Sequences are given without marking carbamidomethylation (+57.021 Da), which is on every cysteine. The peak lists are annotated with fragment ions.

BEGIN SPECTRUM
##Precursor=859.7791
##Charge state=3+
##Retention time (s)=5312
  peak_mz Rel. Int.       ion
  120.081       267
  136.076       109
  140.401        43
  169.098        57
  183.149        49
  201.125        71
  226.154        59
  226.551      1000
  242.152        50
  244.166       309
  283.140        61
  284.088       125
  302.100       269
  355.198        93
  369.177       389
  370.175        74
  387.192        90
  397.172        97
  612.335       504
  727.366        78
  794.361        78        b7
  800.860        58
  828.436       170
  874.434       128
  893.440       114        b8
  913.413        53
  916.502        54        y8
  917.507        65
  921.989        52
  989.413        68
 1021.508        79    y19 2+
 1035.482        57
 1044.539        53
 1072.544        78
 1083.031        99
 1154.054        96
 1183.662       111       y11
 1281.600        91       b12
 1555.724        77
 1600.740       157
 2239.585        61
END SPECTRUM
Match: HGLEVEEVVSSDLPGIPNAVWTTK 90%
PTMs: none; Theoretical neutral mass: 2576.3122 Da; Matched intensity: 9%; Bond coverage: 6 of 23; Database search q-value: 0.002; Measured neutral mass: 2576.315 Da
Likely co-fragmented peptide: EGDILQVSHPYGDFFFDPAAEPK, 3+, precursor 860.41. Ions: y2 244.166, b3 302.100, y6 612.335, y7 727.366, y8 874.434, y14 1600.740

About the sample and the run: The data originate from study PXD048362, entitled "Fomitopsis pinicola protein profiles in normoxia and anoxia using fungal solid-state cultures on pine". Source organism: Fomitopsis pinicola. Proteins were subjected to digestion with trypsin. The instrument was Orbitrap Exploris 480.